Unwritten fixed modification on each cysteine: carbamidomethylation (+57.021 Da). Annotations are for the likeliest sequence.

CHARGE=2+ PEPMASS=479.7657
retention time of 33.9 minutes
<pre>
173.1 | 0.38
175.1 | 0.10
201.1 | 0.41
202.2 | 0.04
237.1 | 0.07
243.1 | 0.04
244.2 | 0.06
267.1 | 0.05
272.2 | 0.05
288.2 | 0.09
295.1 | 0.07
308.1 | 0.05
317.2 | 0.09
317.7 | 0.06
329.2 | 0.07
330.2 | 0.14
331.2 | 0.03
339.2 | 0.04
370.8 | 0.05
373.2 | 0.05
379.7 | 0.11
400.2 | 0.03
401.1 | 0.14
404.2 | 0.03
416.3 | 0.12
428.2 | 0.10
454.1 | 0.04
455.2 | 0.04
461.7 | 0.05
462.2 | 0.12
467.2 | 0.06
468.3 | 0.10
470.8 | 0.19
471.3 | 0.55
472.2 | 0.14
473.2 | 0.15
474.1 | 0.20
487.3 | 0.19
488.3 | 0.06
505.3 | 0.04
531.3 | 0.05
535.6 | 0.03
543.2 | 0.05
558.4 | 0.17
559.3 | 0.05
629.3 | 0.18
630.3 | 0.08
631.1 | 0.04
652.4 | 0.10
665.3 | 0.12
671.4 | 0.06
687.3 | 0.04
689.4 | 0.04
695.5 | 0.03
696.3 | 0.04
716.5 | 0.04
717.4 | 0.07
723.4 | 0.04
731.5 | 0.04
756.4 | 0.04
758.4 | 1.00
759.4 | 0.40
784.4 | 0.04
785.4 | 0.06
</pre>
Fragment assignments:
y1 175.1
y2 288.2
y3 416.3
y4 487.3
y5 558.4
y6 629.3
y7 758.4
y7²⁺ 379.7
b2 201.1
b3 330.2
b4 401.1
b6 543.2
b7 671.4
b8 784.4
a2 173.1
a4 373.2
prec-H2O²⁺ 470.8
y4 iso1 488.3
y5 iso1 559.3
y6 iso1 630.3
y7 iso1 759.4
Rank 1: TVEAAAQLR
Estimated probability: 99%
Modified residues: none | Calculated mass: 957.5243 Da | Mass error: -7.8 ppm | Share of listed intensity explained: 56% | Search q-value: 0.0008 | From protein: F-actin-capping protein subunit alpha (AB1Y20_008892, A0AB34K013) | Position in protein: 116-124 | Species: Prymnesium parvum | Measured neutral mass: 957.517 Da | Stretches of unproven order: T1-V2

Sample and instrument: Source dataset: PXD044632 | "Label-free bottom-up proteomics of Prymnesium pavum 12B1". Biological source: Prymnesium parvum. Sample details: strain: 12B1; material: lyophilized cell pellet; extract: tryptic peptides (urea/SDS lysate). Peptides were produced with trypsin as the protease. Measured on Orbitrap Fusion (CID). Low-resolution MS/MS; allow 0.5 m/z on fragment masses.